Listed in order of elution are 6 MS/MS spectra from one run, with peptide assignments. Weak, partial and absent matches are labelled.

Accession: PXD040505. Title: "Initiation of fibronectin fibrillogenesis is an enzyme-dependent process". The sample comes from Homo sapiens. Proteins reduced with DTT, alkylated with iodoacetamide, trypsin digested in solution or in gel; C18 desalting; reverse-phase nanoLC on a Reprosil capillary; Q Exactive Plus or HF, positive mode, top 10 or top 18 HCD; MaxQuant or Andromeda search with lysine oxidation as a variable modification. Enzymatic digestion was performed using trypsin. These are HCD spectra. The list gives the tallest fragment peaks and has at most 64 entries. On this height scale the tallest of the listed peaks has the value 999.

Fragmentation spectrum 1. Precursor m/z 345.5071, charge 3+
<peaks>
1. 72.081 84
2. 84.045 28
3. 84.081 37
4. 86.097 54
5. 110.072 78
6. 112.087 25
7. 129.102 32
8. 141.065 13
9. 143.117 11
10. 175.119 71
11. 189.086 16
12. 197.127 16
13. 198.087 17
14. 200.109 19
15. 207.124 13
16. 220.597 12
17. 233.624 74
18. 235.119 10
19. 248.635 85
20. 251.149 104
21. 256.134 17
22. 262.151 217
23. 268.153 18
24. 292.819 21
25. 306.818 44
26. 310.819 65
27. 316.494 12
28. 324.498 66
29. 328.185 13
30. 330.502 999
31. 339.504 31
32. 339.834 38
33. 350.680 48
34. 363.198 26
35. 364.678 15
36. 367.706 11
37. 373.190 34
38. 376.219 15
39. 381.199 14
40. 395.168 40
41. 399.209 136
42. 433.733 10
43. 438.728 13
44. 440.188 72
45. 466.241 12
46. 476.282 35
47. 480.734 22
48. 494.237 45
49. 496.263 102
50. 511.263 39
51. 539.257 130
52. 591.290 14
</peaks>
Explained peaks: none
Likeliest peptide: not identified
Observed mass: 1033.499 Da

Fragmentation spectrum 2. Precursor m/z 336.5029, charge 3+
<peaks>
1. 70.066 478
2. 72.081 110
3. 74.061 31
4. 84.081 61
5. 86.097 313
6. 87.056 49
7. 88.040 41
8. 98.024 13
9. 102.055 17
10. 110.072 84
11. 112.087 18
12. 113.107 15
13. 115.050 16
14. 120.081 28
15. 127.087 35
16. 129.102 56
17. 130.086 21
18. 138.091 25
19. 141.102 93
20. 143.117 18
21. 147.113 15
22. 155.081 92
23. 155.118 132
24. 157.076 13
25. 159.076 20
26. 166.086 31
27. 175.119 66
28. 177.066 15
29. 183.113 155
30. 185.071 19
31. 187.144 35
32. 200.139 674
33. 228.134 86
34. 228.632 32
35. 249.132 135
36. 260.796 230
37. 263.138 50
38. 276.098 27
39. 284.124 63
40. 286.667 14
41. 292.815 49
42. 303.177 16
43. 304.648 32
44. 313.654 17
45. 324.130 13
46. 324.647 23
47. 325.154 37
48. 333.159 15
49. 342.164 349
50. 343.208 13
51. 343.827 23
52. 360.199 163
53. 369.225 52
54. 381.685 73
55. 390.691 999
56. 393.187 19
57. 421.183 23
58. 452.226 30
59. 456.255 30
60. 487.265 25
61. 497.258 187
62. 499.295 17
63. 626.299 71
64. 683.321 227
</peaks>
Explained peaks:
175.119 y1 +R
303.177 y2 +Q
360.199 y3 +G
497.258 y4 +H
249.132 y4++
626.299 y5 +E
313.654 y5++
683.321 y6 +G
342.164 y6++
390.691 y7++ +P
260.796 y7+++
228.134 b2 +NL
304.648 y5-H2O++
333.159 y6-H2O++
381.685 y7-H2O++
87.056 a1
200.139 a2
127.087 int(PG-CO)
155.081 int(PG)
284.124 int(PGE)
324.130 int(GEH)
421.183 int(PGEH)
70.066 immonium P
86.097 immonium L/I
102.055 immonium E
110.072 immonium H
112.087 immonium R-NH3
Likeliest peptide: NLPGEHGQR
P(correct): 90%
Monoisotopic mass: 1006.4944 Da | Protein's organism: Homo sapiens | Observed mass: 1006.487 Da

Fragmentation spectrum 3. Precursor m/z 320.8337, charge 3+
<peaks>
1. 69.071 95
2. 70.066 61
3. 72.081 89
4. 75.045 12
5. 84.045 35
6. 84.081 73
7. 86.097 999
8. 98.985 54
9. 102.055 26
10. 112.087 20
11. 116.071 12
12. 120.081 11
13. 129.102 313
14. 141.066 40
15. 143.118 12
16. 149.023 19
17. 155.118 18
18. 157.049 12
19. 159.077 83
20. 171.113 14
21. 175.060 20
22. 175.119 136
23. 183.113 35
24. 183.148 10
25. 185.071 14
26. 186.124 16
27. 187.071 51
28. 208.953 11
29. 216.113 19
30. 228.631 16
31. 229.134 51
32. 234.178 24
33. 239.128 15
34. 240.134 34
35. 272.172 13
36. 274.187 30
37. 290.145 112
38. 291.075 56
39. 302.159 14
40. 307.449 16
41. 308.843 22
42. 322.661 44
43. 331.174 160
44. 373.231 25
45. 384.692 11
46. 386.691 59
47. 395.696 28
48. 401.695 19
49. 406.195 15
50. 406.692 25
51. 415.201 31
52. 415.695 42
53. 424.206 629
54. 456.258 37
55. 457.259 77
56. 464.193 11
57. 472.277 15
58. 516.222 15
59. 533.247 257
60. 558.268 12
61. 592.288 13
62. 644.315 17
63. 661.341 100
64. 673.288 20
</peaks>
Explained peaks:
175.119 y1 +R
533.247 y3 +WD[+57.0215]
661.341 y4 +K
331.174 y4++
395.696 y5++ +E
424.206 y6++ +G
171.113 b2 +IG
516.222 y3-NH3
644.315 y4-NH3
322.661 y4-NH3++
386.691 y5-H2O++
415.201 y6-H2O++
415.695 y6-NH3++
143.118 a2
159.077 int(GE-CO)
187.071 int(GE)
84.045 immonium E-H2O
84.081 immonium K-NH3
86.097 immonium L/I
102.055 immonium E
112.087 immonium R-NH3
Likeliest peptide: IGEKWD[+57.0215]R
P(correct): 40%
Observed mass: 959.479 Da

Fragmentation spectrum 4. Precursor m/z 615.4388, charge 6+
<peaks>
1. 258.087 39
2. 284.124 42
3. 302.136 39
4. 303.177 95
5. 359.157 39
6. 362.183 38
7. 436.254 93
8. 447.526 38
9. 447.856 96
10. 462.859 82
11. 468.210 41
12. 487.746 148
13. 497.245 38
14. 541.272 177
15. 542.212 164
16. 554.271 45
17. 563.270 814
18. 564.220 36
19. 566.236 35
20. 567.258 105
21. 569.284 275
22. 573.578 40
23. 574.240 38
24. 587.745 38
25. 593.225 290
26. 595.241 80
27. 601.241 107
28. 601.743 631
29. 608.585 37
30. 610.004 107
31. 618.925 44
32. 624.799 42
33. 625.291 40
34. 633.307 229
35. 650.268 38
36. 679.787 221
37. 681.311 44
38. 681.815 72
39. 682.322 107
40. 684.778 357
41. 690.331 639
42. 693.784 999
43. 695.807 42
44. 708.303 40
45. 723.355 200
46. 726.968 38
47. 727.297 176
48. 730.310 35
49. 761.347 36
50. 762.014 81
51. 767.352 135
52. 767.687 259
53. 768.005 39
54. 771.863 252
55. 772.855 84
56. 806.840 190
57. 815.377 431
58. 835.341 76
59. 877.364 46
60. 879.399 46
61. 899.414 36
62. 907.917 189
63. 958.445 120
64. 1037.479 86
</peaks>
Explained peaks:
303.177 y2 +QR
487.746 y7++
569.284 y8++ +Y
633.307 y9++ +Q
690.331 y10++ +N
771.863 y11++ +Y
815.377 y12++ +S
879.399 y13++ +Q
907.917 y14++ +G
958.445 y15++ +T
1037.479 y17++ +GT
767.352 y19+++ +PE
601.743 b10++
650.268 b11++ +P
693.784 b12++ +S
462.859 b12+++
806.840 b14++ +PE
835.341 b15++ +G
624.799 y9-NH3++
681.815 y10-NH3++
899.414 y14-NH3++
593.225 b10-NH3++
684.778 b12-H2O++
284.124 int(GEP)
468.210 int(PSPEG)
682.322 y10-NH3++ isotope
767.687 y19+++ isotope
Likeliest peptide: C[+57.0215]DNC[+57.0215]RRPGGEPSPEGTTGQSYNQYSQRYHQR via the M+2 peak
P(correct): 99%
Monoisotopic mass: 3684.5931 Da | Protein's organism: Homo sapiens | Observed mass: 3686.589 Da (M+2 peak)

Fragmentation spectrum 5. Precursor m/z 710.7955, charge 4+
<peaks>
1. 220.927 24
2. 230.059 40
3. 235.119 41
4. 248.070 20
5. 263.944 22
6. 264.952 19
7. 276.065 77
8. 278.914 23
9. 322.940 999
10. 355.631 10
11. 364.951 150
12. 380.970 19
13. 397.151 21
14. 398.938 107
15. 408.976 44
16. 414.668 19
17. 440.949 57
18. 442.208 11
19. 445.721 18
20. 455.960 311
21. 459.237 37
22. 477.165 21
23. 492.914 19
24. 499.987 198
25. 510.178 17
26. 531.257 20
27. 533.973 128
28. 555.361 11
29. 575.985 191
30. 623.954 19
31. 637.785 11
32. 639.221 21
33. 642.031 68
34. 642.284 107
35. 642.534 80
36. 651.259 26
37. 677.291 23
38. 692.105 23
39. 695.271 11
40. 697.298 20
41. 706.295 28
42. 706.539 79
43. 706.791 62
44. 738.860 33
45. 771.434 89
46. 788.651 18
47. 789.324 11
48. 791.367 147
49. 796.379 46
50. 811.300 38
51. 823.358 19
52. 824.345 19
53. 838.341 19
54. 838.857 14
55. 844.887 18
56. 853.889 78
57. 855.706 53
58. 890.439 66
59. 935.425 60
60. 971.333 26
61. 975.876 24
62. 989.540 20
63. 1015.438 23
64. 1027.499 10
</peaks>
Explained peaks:
791.367 y6
890.439 y7 +V
445.721 y7++
1027.499 y8 +H
738.860 y12++
492.914 y12+++
796.379 y13++ +D
531.257 y13+++
853.889 y14++ +D
935.425 y15++ +Y
623.954 y15+++
1015.438 y16++ +C[+57.0215]
677.291 y16+++
823.358 y20+++
855.706 y21+++ +P
642.031 y21++++
276.065 b2 +C[+57.0215]D
510.178 b4 +PH
639.221 b5 +E
355.631 b6++ +A
811.300 b7 +T
971.333 b8 +C[+57.0215]
975.876 b16++
788.651 b20+++
459.237 y3-H2O
637.785 y10-NH3++
844.887 y14-H2O++
397.151 b7-H2O++
477.165 b8-H2O++
248.070 a2
706.295 precursor-H2O++++
706.539 precursor-NH3++++
642.284 y21++++ isotope
642.534 y21++++ 2nd isotope
706.791 precursor-NH3++++ isotope
Likeliest peptide: C[+57.0215]DPHEATC[+57.0215]YDDGKTYHVGEQW[+15.9949]QK
P(correct): 70%
Observed mass: 2839.153 Da

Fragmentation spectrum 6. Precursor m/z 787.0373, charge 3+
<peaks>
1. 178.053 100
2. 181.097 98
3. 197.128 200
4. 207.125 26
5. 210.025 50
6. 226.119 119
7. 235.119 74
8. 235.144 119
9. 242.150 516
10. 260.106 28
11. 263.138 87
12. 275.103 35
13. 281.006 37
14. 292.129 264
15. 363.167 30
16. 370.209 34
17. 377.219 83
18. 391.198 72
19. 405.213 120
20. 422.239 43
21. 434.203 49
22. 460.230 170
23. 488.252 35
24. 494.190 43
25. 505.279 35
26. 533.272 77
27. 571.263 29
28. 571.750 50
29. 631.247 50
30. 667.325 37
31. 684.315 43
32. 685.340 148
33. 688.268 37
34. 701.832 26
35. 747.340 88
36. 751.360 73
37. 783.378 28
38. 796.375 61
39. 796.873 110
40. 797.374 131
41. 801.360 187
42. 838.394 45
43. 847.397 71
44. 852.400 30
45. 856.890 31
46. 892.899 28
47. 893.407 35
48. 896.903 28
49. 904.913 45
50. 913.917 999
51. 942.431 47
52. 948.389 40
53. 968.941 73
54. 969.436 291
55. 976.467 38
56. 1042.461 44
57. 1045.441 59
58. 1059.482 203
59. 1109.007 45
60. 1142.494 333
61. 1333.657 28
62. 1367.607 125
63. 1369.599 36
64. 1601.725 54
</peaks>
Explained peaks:
494.190 y4
631.247 y5 +H
688.268 y6 +G
948.389 y8 +PY
1045.441 y9 +P
1142.494 y10 +P
571.750 y10++
1367.607 y12 +PQ
1601.725 y14 +PH
801.360 y14++
913.917 y16++ +PQ
1059.482 y18++ +YQ
1109.007 y19++ +V
242.150 b3 +AAV
405.213 b4 +Y
533.272 b5 +Q
904.913 y16-H2O++
968.941 y17-H2O++
969.436 y17-NH3++
377.219 a4
505.279 a5
207.125 int(PH-CO)
226.119 int(QP)
235.119 int(PH)
235.144 int(VY-CO)
260.106 int(C[+57.0215]V)
263.138 int(VY)
292.129 int(YQ)
391.198 int(VYQ)
460.230 int(PQPH)
488.252 int(VYQP)
685.340 int(PQPHPQ)
Likeliest peptide: AAVYQPQPHPQPPPYGHC[+57.0215]VTD
P(correct): 99%
Monoisotopic mass: 2358.0852 Da | Protein's organism: Homo sapiens | Observed mass: 2358.090 Da